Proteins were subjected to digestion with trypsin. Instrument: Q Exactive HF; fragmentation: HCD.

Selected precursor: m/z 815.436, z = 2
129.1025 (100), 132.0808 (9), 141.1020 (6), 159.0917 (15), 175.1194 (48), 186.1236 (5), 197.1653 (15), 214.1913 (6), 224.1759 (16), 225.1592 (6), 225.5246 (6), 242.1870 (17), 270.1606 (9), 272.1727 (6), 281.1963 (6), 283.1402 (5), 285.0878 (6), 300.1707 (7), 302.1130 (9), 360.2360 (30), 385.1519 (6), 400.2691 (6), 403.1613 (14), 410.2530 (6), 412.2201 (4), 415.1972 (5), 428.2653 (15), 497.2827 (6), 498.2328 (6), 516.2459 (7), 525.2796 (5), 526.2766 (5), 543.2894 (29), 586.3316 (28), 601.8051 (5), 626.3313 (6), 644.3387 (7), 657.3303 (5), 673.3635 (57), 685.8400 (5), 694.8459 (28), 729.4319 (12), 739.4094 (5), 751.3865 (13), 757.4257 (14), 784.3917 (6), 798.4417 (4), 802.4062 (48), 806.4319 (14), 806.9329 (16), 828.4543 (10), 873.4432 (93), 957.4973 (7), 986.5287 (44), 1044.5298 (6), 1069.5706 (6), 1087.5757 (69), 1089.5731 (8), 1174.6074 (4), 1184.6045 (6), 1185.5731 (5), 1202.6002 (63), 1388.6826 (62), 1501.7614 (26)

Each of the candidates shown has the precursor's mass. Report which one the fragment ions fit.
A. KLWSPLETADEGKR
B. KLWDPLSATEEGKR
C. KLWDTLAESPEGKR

C - KLWDTLAESPEGKR. Counting the matched b and y ions gives 10 for A, 12 for B and 22 for C.

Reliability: high, 99%
Peaks accounted for: Imm-W (159.0917), y(1) (175.1194), internal GK (186.1236), a(2) (214.1913), b(2)-H2O (224.1759), b(2)-NH3 (225.1592), b(2) (242.1870), internal LW (300.1707), internal WD (302.1130), y(3) (360.2360), internal WDT-H2O (385.1519), a(3) (400.2691), internal WDT (403.1613), b(3)-H2O (410.2530), internal PEGK (412.2201), internal LWD (415.1972), b(3) (428.2653), internal LWDT (516.2459), b(4)-H2O (525.2796), b(4) (543.2894), y(5) (586.3316), y(11)(2+) (601.8051), b(5)-H2O (626.3313), b(5) (644.3387), y(6) (673.3635), y(12)-H2O(2+) (685.8400), y(12)(2+) (694.8459), a(6) (729.4319), b(6)-H2O (739.4094), y(13)(2+) (751.3865), b(6) (757.4257), y(7)-H2O (784.3917), y(7) (802.4062), precursor-H2O(2+) (806.4319), precursor-H2O(2+) M+1 (806.9329), b(7) (828.4543), y(8) (873.4432), b(8) (957.4973), y(9) (986.5287), b(9) (1044.5298), y(10)-H2O (1069.5706), y(10) (1087.5757), y(11)-NH3 (1185.5731), y(11) (1202.6002), y(12) (1388.6826), y(13) (1501.7614)